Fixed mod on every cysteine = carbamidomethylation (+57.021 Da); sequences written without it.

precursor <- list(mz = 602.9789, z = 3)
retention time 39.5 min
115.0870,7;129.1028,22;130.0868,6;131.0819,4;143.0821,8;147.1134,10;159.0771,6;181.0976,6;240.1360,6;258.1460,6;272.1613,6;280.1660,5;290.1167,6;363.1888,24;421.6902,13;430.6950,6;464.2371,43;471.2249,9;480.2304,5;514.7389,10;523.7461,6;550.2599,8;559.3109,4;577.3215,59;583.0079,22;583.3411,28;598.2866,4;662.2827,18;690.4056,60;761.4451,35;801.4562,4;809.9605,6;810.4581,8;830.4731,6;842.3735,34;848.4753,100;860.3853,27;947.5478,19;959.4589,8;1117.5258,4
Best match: AAM(ox)KEDPTVSALLTSEK
Probability correct: 99%
Mods: oxidation on M3
Elemental formula: C76H131N19O29S
Precursor mass error: +3.8 ppm
Intensity explained: 87%
Bonds covered: 11 of 16
Protein match: Glutathione S-transferase omega-1 (GSTO1, P78417)
Residues: 204-220
Taxon: Homo sapiens
Stretches of unproven order: K4-D6, P7-T8, S15-E16
Marked peaks:
115.0870,7 a2;129.1028,22 y1-H2O;130.0868,6 y1-NH3;131.0819,4 internal-SA-CO;143.0821,8 b2;147.1134,10 y1;159.0771,6 internal-SA;181.0976,6 unknown;240.1360,6 unknown;258.1460,6 y2-H2O;272.1613,6 internal-SAL;280.1660,5 unknown;290.1167,6 b3;363.1888,24 y3;421.6902,13 b8-H2O^2+;430.6950,6 b8^2+;464.2371,43 y4;471.2249,9 b9-H2O^2+;480.2304,5 b9^2+;514.7389,10 b10-H2O^2+;523.7461,6 b10^2+;550.2599,8 b11-H2O^2+;559.3109,4 y5-H2O;577.3215,59 y5;583.0079,22 unknown;583.3411,28 unknown;598.2866,4 b6-CH4SO;662.2827,18 b6;690.4056,60 y6;761.4451,35 y7;801.4562,4 unknown;809.9605,6 unknown;810.4581,8 unknown;830.4731,6 y8-H2O;842.3735,34 b8-H2O;848.4753,100 y8;860.3853,27 b8;947.5478,19 y9;959.4589,8 b9;1117.5258,4 b11

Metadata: Derived from Homo sapiens. The technique used to fragment the peptides was HCD.